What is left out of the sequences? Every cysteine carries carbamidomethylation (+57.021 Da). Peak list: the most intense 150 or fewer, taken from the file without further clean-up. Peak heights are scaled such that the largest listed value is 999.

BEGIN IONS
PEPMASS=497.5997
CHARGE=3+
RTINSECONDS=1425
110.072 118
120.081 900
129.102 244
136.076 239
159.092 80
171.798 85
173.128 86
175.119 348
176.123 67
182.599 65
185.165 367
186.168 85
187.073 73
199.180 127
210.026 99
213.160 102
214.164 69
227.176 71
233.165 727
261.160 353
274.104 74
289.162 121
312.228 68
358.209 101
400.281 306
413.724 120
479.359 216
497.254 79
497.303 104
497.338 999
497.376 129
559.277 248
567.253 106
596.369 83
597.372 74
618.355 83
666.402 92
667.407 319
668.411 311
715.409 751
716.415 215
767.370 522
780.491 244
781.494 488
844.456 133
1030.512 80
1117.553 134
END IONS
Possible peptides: {"LFLSGEEPSKLDR": "firm"}
Mods: none | Chemical formula: C66H107N17O22 | Theoretical neutral mass: 1489.7777 Da | Share of listed intensity explained: 42% | Cleavages seen: 7 of 12 | From protein: Ankyrin repeat and LEM domain-containing protein 2 (Ankle2, Q6P1H6) | Organism: Mus musculus | Neutral mass: 1489.777 Da | Order not shown by the fragments: L1-F2, G5-E6, S9-D12
Ion assignments: immonium F at 120.081, y_6 at 715.409, a_2 at 233.165, b_2 at 261.160, y_1 at 175.119, y_10²⁺ at 559.277, y_6 isotope at 716.415, y_10 at 1117.553, y_7 at 844.456, y_7-H2O²⁺ at 413.724, y_6²⁺ at 358.209, y_5 at 618.355, y_9 at 1030.512, internal SGE at 274.104, internal GE at 187.073, y_1 isotope at 176.123

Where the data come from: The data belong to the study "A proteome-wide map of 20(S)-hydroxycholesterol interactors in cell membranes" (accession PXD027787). The sample derives from Mus musculus. The sample: strain: NIH3T3; material: cell lysate; extract: biotinylated 20(S)-hydroxycholesterol probe pulldown. The digestion used trypsin. The data were collected using HCD fragmentation.